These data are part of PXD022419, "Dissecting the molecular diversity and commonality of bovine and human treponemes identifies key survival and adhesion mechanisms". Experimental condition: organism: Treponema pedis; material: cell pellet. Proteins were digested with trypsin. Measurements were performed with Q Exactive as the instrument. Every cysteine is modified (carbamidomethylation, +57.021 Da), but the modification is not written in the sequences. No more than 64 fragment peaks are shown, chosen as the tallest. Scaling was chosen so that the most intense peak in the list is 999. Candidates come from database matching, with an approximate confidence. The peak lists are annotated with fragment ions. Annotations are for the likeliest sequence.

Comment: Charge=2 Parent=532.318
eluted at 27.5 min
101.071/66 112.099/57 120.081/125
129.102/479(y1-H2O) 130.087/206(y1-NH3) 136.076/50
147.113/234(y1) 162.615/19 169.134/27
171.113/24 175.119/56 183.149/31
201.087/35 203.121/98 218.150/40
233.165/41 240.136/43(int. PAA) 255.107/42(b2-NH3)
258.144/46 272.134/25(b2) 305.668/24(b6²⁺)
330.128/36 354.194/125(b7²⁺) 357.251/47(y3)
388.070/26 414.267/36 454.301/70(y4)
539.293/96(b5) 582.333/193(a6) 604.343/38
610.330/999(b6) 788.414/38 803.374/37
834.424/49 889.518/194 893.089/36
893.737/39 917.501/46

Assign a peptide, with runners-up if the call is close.
DRVPAAPPIK
Reliability: confident, 98%

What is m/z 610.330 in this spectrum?
m/z 610.330, ion b6, the first 6 residues (DRVPAA), charge 1+.

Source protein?
Betaine reductase complex component B subunitgamma (TPE_0062, S5ZRD6, Treponema pedis), residues 212 to 221.